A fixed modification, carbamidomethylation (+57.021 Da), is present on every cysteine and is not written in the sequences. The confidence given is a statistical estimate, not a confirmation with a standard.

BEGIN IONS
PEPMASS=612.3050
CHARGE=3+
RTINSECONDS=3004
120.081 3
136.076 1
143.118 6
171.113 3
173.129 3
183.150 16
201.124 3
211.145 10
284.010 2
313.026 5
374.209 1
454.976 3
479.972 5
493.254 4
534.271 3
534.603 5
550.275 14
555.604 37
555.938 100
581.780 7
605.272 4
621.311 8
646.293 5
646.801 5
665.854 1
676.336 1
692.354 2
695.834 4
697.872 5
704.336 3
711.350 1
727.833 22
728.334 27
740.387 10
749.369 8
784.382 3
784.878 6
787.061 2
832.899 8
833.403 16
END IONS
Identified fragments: 740.387: y6, 581.780: y10++, 646.293: y11++ +E, 727.833: y12++ +Y, 784.382: y13++ +I, 832.899: y14++ +P, 555.604: y14+++, 171.113: b2 +AV, 695.834: y12-CH4SO++, 143.118: a2, 120.081: immonium F, 136.076: immonium Y, 728.334: y12++ isotope, 833.403: y14++ isotope
Hits: {"AVPIYEGFAM(ox)PHSIMR": 0.90}
Modifications: oxidation on M10 | Chemical formula: C83H127N21O22S2 | Share of listed intensity explained: 41% | Order taken from the database: A1-V2, G7-M10, P11-R16

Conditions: The sample was taken from Homo sapiens. The technique used to fragment the peptides was HCD.